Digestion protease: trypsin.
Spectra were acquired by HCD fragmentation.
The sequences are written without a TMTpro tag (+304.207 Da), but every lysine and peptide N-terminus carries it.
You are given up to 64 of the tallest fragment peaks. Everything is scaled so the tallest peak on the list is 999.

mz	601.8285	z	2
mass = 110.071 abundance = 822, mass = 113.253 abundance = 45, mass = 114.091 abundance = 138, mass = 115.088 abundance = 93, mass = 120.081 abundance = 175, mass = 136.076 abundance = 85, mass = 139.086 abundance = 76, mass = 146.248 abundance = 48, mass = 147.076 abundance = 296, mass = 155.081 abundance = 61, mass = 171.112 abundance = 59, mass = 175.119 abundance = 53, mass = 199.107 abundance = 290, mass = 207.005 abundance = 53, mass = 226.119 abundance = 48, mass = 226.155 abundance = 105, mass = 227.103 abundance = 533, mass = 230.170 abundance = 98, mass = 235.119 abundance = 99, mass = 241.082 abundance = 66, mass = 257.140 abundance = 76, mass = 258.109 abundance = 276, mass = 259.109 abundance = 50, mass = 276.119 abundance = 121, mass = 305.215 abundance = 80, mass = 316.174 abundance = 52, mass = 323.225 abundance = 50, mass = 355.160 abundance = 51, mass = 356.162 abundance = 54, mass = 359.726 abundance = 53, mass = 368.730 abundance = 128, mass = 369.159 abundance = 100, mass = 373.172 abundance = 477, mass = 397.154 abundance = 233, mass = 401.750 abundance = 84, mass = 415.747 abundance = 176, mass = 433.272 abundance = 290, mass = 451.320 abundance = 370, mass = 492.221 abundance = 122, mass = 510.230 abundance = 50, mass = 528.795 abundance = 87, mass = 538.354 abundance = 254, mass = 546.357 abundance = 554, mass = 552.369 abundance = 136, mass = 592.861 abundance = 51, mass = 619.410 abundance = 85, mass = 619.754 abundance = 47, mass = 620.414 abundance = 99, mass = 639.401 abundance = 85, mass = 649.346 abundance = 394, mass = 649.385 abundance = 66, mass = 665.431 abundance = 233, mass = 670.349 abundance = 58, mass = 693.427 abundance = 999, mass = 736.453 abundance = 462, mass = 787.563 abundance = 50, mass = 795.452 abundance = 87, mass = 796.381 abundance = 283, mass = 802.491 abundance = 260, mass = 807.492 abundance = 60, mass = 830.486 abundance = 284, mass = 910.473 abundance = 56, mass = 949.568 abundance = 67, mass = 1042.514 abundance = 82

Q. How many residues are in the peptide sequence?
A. It has 7 residues.

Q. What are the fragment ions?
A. y1 147.076 | y2 276.119 | y3 373.172 | y4 510.230 | b1 433.272 | b2 546.357 | b3 693.427 | b4 830.486 | b4 2+ 415.747 | b6 2+ 528.795 | y2-H2O 258.109 | y3-H2O 355.160 | y4-H2O 492.221 | a3 665.431 | a4 802.491 | PE-CO internal 199.107 | PE internal 227.103 | HP internal 235.119 | imm(H) 110.071 | imm(F) 120.081 | cleaved tag 305.215

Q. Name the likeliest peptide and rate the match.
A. QLFHPEQ (99%)

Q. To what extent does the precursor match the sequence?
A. Calculation gives m/z 601.8281, hence an error of +0.7 ppm.